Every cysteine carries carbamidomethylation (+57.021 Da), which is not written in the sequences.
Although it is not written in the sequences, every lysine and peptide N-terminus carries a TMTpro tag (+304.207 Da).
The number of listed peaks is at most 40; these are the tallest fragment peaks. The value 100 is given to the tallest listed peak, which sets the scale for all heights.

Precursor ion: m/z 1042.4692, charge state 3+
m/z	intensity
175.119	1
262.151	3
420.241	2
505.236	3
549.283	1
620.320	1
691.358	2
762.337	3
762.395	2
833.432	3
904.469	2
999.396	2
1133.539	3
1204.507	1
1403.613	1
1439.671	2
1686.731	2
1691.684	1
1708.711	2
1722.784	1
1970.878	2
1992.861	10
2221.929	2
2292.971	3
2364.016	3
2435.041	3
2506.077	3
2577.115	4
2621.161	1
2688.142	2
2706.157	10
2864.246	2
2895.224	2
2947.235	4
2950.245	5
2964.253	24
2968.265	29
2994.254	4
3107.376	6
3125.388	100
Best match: DEAAAAAGGDAAAAPGEQAGGAGAEGAEGGESR with a sodium ion in place of a proton (+21.982 Da); the site is not settled
Match probability: 40%
Not ruled out: something unlisted 60%
Fragment ions:
175.119	y1
262.151	y2
420.241	b1
505.236	y5
549.283	b2
620.320	b3
691.358	b4
762.337	y8
762.395	b5
833.432	b6
904.469	b7
1204.507	y14
1403.613	y16
1439.671	b14
1686.731	y19
1722.784	b17
1970.878	y23
2221.929	y26
2292.971	y27
2364.016	y28
2435.041	y29
2506.077	y30
2577.115	y31
2621.161	b28
2688.142	y32-H2O
2706.157	y32
2864.246	b31
3125.388	parent

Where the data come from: This one is from Rattus norvegicus. Recorded for this sample: material: hippocampus; time: aged (70 weeks old at start); tmt mix: ethanol gavage and water gavage rats; fraction: 19. Proteolysis was carried out with trypsin. The experiment used Q Exactive HF as its mass spectrometer.